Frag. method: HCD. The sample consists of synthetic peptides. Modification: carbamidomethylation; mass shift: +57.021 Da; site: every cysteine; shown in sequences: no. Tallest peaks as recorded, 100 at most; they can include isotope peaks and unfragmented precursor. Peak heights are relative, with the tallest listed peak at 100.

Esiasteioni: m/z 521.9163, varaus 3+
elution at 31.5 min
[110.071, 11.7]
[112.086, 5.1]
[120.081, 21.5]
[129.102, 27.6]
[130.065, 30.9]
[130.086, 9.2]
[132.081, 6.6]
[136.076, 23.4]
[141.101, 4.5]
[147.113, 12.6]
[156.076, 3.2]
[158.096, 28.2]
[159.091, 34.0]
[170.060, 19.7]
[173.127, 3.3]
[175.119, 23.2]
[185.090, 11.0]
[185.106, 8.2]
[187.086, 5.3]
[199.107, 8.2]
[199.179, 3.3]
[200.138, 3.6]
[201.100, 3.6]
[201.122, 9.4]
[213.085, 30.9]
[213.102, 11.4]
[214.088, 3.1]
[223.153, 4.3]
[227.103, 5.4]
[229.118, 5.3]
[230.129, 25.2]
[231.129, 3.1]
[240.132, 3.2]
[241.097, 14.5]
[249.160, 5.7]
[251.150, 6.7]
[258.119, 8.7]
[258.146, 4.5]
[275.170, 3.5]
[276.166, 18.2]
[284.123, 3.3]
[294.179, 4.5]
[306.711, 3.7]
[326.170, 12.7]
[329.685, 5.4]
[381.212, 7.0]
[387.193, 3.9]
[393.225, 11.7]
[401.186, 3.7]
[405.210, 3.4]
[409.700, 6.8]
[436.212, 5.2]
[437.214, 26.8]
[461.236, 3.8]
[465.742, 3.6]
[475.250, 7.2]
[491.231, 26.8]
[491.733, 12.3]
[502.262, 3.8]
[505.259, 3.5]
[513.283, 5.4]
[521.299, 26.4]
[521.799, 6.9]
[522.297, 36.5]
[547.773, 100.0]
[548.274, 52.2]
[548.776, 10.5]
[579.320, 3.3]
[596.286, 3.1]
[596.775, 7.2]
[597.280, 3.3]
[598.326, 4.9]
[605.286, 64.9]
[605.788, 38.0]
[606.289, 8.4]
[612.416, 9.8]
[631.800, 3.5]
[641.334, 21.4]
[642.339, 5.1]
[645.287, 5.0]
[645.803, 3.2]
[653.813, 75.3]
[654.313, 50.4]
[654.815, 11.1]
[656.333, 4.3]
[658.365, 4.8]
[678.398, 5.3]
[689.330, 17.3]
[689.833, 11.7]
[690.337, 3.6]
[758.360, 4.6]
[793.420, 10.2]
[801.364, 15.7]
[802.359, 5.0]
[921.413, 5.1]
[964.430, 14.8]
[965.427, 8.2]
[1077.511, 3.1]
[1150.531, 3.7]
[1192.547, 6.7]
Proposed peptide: WAPDIYCPRETR [0.99]
Mass error: -1.9 ppm; Matched intensity: 61%; Bonds covered: 10 of 11
Fragment matches: imm R-NH3 (112.086) | imm Y (136.076) | imm W (159.091) | y1 (175.119) | int(PD-CO) (185.090) | int(DI-CO) (201.122) | int(PD) (213.085) | int(PD) isotope (214.088) | int(DI) (229.118) | a2 (230.129) | y2 (276.166) | int(APD) (284.123) | int(PDI) (326.170) | y5^2+ (329.685) | y6-NH3^2+ (401.186) | y3 (405.210) | y6^2+ (409.700) | y10^3+ (436.212) | y7^2+ (491.231) | y7^2+ isotope (491.733) | y8^2+ (547.773) | y8^2+ isotope (548.274) | y8^2+ 2nd isotope (548.776) | y9-H2O^2+ (596.286) | y9-NH3^2+ (596.775) | y9-NH3^2+ isotope (597.280) | y9^2+ (605.286) | y9^2+ isotope (605.788) | y9^2+ 2nd isotope (606.289) | y5-NH3 (641.334) | y5-NH3 isotope (642.339) | y10^2+ (653.813) | y10^2+ isotope (654.313) | y10^2+ 2nd isotope (654.815) | y5 (658.365) | y11^2+ (689.330) | y11^2+ isotope (689.833) | y11^2+ 2nd isotope (690.337) | y6-NH3 (801.364) | y7-NH3 (964.430) | y7-NH3 isotope (965.427) | y8-NH3 (1077.511) | y9-NH3 (1192.547)